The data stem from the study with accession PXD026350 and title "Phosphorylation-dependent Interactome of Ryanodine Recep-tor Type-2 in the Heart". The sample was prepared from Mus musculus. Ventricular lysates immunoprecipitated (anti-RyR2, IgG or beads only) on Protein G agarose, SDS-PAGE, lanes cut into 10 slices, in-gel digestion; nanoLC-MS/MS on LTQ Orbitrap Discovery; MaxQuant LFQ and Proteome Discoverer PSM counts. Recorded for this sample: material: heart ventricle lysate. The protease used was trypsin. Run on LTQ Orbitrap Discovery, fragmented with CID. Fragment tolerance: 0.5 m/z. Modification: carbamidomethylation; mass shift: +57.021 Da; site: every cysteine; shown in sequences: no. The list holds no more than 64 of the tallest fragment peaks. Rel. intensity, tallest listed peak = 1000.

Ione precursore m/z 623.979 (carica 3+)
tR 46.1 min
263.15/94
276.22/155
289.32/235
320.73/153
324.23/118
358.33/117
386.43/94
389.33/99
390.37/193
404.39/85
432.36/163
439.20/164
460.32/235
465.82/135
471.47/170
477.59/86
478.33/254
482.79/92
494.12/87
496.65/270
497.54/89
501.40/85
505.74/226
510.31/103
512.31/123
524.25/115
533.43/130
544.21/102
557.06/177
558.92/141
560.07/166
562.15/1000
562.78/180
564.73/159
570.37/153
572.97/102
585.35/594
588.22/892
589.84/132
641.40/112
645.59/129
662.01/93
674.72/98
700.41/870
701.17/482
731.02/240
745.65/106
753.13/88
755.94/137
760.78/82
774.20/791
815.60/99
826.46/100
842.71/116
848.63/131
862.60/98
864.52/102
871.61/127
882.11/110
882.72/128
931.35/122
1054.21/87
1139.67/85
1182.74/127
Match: GEHFPYEQEIKFFAK
Chance of being right: 99%
Modified residues: none
Formula: C90H124N20O24
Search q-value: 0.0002
Measured neutral mass: 1868.915 Da
Order not shown by the fragments: G1-E2, P5-Y6, Q8-K11, F12-A14
Fragment assignments: {"324.23": "b3", "505.74": "y8++", "512.31": "y4", "562.15": "y13+++", "570.37": "y9++", "700.41": "y11++", "774.20": "y12++", "842.71": "y13++", "862.60": "b14++", "1139.67": "y9"}